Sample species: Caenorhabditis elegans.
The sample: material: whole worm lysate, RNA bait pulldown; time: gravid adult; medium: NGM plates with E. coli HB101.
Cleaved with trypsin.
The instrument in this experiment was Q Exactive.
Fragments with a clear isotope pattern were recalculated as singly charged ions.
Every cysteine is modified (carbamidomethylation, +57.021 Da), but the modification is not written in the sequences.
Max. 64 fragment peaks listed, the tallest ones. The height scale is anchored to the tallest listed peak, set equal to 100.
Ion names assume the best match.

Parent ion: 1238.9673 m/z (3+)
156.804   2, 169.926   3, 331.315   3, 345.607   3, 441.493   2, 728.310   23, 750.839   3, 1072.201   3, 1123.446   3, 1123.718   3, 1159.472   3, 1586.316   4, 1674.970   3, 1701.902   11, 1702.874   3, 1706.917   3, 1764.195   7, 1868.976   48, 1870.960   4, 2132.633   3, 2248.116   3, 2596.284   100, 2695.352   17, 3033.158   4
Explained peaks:
y18	1868.976
y25	2596.284
y26 +V	2695.352
Peptide call: GSITSVQAIYVPADDLTDPAPATTFAHLDATTVLSR
Confidence: 60%
Observed mass: 3713.880 Da